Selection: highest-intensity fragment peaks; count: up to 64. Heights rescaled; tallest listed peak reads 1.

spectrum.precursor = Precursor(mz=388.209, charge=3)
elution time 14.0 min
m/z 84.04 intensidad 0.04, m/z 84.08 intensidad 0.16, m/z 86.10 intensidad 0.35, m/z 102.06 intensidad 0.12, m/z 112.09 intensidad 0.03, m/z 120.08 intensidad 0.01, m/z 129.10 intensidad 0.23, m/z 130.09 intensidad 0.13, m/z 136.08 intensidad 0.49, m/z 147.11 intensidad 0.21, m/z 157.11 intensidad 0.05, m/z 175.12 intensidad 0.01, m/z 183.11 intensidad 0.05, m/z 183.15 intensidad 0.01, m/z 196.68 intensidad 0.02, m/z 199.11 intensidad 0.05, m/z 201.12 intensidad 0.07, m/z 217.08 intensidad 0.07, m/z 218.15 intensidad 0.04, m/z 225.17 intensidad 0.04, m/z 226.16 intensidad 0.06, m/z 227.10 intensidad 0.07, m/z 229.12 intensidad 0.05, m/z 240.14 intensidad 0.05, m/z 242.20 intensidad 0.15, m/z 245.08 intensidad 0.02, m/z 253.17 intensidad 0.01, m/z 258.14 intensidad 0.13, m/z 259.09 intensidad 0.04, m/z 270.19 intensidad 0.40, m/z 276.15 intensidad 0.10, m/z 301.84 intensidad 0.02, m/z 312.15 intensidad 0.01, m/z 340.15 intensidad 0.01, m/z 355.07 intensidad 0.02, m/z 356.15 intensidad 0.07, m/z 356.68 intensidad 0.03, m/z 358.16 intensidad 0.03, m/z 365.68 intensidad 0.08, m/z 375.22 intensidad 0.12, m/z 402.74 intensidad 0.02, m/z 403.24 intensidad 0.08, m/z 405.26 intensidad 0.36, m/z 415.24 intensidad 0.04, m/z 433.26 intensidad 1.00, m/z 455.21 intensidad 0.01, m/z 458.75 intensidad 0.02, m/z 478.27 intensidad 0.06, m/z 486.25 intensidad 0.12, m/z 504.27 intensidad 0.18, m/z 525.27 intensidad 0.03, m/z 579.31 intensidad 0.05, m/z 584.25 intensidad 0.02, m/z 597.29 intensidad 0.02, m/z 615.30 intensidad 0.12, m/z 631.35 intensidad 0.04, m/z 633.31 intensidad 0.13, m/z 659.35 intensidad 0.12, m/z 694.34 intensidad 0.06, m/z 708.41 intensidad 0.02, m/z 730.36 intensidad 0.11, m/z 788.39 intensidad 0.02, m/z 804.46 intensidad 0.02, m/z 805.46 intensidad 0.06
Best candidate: RLYPEEVEK
P(correct): 99%
Elemental formula: C52H83N13O17
Theoretical neutral mass: 1161.6030 Da
Backbone bonds with an ion: 7 of 8
Protein's organism: Sordaria macrospora
Order taken from the database: R1-L2
Peaks accounted for: imm. E-18 84.04 | imm. K-17 84.08 | imm. L/I 86.10 | imm. E 102.06 | imm. R-17 112.09 | y1-18 129.10 | y1-17 130.09 | imm. Y 136.08 | y1 147.11 | int(PE-28) 199.11 | int(PE) 227.10 | a2 242.20 | b2-17 253.17 | y2-18 258.14 | int(EE) 259.09 | b2 270.19 | y2 276.15 | int(PEE) 356.15 | y6-18^2 356.68 | y6^2 365.68 | y3 375.22 | a3 405.26 | b3-18 415.24 | b3 433.26 | y4-18 486.25 | y4 504.27 | int(PEEVE) 584.25 | y5-18 615.30 | a5 631.35 | y5 633.31 | b5 659.35 | y6 730.36 | b6 788.39
Probable co-eluting peptide: IDEPKTPYAK, charge 3, m/z 387.88; its peaks: y2 218.15 | b2 229.12 | b3 358.16 | b4 455.21 | y4 478.27 | y5 579.31 | y7 804.46

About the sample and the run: The sample is from Sordaria macrospora. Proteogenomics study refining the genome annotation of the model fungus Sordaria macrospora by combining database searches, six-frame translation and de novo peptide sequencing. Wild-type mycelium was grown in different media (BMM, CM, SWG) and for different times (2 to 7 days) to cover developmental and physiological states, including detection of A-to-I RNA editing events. Sample details: strain: R19027 (wild type); genotype: wild type; genome: PRJNA391581; material: mycelium; time: 7 days; medium: BMM liquid medium; method: trypsin digestion, pH 8. The protease used was trypsin.